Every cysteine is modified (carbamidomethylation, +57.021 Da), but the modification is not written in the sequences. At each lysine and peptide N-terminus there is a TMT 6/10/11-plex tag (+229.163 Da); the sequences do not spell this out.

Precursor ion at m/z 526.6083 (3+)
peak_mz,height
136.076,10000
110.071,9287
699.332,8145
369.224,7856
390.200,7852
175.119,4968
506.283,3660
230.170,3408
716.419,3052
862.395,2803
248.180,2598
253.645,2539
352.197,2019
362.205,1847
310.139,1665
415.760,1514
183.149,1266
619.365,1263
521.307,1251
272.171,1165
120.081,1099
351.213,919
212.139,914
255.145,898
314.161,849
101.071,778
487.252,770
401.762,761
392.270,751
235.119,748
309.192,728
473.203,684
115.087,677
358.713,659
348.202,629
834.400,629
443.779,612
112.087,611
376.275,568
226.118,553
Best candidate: CPPDYPIHPPR (prob. 0.99)
Precursor error: +0.5 ppm
Matched intensity: 84%
Cleavages seen: 9 of 10
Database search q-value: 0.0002
Protein: Ubiquitin-conjugating enzyme E2 Z (Ube2z, Q3UE37)
Protein positions: 156-166
Organism: Mus musculus
Neutral mass: 1576.803 Da
Annotated peaks: 110.071: immonium H | 112.087: immonium R-17 | 136.076: immonium Y | 175.119: y1 | 230.170: intact tag | 235.119: int HP | 253.645: y4^2+ | 255.145: y2-17 | 272.171: y2 | 310.139: int PPD | 348.202: int PIH | 351.213: y3-18 | 352.197: y3-17 | 358.713: y6^2+ | 362.205: a1 | 369.224: y3 | 390.200: b1 | 473.203: int PPDY | 487.252: b2 | 506.283: y4 | 619.365: y5 | 699.332: b4 | 716.419: y6 | 834.400: a5 | 862.395: b5

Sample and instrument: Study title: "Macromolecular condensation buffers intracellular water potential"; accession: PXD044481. The biological source of the sample is Mus musculus. Conditions of this sample: material: primary lung fibroblasts; tmt channels: control, hypoosmotic, hyperosmotic, low temperature, high temperature (duplicates) mixed in one run. The sample was digested using trypsin. Spectra were recorded on Q Exactive using HCD fragmentation.